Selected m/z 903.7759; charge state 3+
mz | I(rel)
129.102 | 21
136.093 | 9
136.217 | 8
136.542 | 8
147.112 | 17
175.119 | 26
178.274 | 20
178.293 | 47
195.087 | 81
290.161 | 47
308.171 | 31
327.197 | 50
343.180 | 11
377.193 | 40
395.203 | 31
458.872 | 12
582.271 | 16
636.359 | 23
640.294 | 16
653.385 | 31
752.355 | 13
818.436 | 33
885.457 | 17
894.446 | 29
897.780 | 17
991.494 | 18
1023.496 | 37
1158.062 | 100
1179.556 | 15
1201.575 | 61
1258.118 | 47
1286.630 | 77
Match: HGLSPATPIQGC(cam)SGPPGSPEEPPRQR 0.90
Modified residues: carbamidomethylation on C12
Monoisotopic mass: 2708.3089 Da
Error: -1.1 ppm
Bonds covered: 7 of 25
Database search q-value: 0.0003
Source protein: Testis-specific serine kinase substrate (Tsks, O54887)
Location: 264-289
Measured neutral mass: 2708.306 Da
Order taken from the database: P5-T7, P8-E21, P22-Q25
Peak assignments: y1 +R at 175.12 | y5 at 653.39 | y5^2+ at 327.20 | y19^2+ at 1023.50 | y22^2+ +PAT at 1158.06 | y23^2+ +S at 1201.58 | y24^2+ +L at 1258.12 | y25^2+ +G at 1286.63 | b2 +HG at 195.09 | b3 +L at 308.17 | b4 +S at 395.20 | y5-17 at 636.36 | y7-17 at 894.45 | y8-17 at 991.49 | b3-18 at 290.16 | b4-18 at 377.19 | p-18^3+ at 897.78

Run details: Sample organism: Mus musculus. The sample: material: chromatoid body from testis; genotype: control (Smg6 floxed, Ngn3-Cre negative); extract: DDX4 immunoprecipitation (chromatoid body isolation). Proteins were proteolysed with trypsin. Peptides were fragmented with HCD and the spectra were recorded on LTQ Orbitrap Elite.